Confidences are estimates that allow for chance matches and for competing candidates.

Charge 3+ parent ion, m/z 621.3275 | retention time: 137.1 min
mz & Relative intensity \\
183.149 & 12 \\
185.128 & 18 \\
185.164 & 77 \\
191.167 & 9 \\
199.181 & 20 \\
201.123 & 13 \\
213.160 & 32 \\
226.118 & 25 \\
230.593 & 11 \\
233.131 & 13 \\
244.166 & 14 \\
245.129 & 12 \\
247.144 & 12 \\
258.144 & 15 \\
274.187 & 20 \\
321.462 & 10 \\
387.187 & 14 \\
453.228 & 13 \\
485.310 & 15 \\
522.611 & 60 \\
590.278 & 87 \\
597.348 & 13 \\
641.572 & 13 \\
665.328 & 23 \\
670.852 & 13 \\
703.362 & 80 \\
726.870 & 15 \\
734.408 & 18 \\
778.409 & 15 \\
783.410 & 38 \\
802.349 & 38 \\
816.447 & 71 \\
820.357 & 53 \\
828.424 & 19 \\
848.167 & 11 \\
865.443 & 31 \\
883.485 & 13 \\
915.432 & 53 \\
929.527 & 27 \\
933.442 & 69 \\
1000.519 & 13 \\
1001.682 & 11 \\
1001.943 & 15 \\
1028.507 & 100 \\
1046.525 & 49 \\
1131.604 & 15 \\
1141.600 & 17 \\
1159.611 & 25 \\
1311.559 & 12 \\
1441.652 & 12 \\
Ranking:
#1 ESGNRFEILLIGQEEK - 90%
Formula: C81H132N22O28; Share of listed intensity explained: 50%; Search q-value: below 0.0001; Source protein: Phosphate acyltransferase (plsX, Q8KAP3); Position in protein: 20-35; Organism: Chlorobaculum tepidum
Matched peaks: 1028.507 b9-18; 590.278 y5; 703.362 y6; 816.447 y7; 933.442 b8; 820.357 b7; 915.432 b8-18; 1046.525 b9; 802.349 b7-18; 929.527 y8; 1159.611 b10; 1141.600 b10-18; 258.144 y2-18; 387.187 y3-18

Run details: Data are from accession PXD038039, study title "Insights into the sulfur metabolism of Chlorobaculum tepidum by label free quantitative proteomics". Organism of origin: Chlorobaculum tepidum TLS. Lysis in S-TRAP buffer, TCEP/IAA, S-TRAP digestion, C18 desalting; nanoLC (C18, 45 min gradient for globules, 180 min for cells) on Orbitrap Fusion Lumos, DDA, HCD. Experimental condition: material: whole cell lysate; time: 40 hours post incubation. Digestion: trypsin. Fragmentation = HCD.